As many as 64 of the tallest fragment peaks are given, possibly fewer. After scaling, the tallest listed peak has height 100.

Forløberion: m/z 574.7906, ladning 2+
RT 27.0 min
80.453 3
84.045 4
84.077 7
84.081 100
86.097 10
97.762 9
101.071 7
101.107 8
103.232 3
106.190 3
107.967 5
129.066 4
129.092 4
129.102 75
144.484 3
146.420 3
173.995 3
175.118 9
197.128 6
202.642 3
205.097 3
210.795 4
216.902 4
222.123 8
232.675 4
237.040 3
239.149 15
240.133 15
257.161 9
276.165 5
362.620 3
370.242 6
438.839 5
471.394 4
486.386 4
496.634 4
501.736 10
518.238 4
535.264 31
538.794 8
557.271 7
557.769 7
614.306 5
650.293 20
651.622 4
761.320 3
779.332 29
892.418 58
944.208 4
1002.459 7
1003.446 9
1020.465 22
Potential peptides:
- KQIEDQMTR - very strong
Modifications: none; Error: +0.9 ppm; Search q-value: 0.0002; Source protein: Protein mono-ADP-ribosyltransferase PARP4 (PARP4, Q9UKK3); Position in protein: 1037-1045; Organism: Homo sapiens; Neutral mass: 1147.567 Da
Annotated peaks:
mz,ion
175.118,y1 +R
276.165,y2 +T
535.264,y4 +QM
650.293,y5 +D
779.332,y6 +E
892.418,y7 +I
1020.465,y8 +Q
257.161,b2 +KQ
370.242,b3 +I
614.306,b5 +ED
518.238,y4-NH3
761.320,y6-H2O
1002.459,y8-H2O
1003.446,y8-NH3
501.736,y8-H2O^2
239.149,b2-H2O
240.133,b2-NH3
101.107,a1
84.045,imm. E-H2O
84.081,imm. K-NH3
86.097,imm. L/I
101.071,imm. Q

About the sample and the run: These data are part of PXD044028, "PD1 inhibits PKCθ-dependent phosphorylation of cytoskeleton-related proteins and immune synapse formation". This sample is of Homo sapiens origin. CD4 T cells lysed in Triton buffer; anti-PKCθ immunoprecipitation on protein G beads; 1D SDS-PAGE, 6 gel regions in-gel trypsin digested; nanoLC C18 40 cm, Q Exactive Plus DDA top10 HCD; fractions merged in search. Experimental condition: material: primary CD4 T cells; extract: anti-PKCθ immunoprecipitation. The digest was prepared with trypsin.